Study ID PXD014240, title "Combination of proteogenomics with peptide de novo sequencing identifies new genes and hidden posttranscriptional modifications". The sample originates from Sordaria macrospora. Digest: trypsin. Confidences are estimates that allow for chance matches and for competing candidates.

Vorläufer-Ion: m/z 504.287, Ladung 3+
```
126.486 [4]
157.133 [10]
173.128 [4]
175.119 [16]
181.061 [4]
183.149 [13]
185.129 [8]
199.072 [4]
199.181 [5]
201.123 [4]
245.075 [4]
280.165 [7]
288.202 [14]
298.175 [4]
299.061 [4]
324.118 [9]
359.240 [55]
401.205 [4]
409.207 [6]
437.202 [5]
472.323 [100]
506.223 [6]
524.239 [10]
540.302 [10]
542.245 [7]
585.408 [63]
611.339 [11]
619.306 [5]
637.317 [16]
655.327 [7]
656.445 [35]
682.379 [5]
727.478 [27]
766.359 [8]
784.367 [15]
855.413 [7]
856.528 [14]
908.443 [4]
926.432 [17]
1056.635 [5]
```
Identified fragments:
  157.133 int(AL-CO)
  173.128 int(LS-CO)
  175.119 y1
  185.129 int(AL)
  201.123 int(LS)
  245.075 b2
  280.165 int(PLS-H2O)
  288.202 y2
  298.175 int(PLS)
  324.118 b3-H2O
  359.240 y3
  437.202 b4-H2O
  472.323 y4
  524.239 b5-H2O
  540.302 int(PLSLE)
  542.245 b5
  585.408 y5
  611.339 int(PLSLEA)
  637.317 b6-H2O
  655.327 b6
  656.445 y6
  727.478 y7
  766.359 b7-H2O
  784.367 b7
  855.413 b8
  856.528 y8
  908.443 b9-H2O
  926.432 b9
  1056.635 y10
ID: EDPLSLEAALIAIR (prob. 0.99)
PTMs: none | Molecular formula: C67H115N17O22 | Monoisotopic mass: 1509.8403 Da | Intensity explained: 89% | Source protein: UBC core domain-containing protein (SMACR_03355, A0A8S8ZEU0) | Position in protein: 199-212 | Taxon: Sordaria macrospora | Neutral mass: 1509.839 Da | Order taken from the database: E1-D2, P3-L4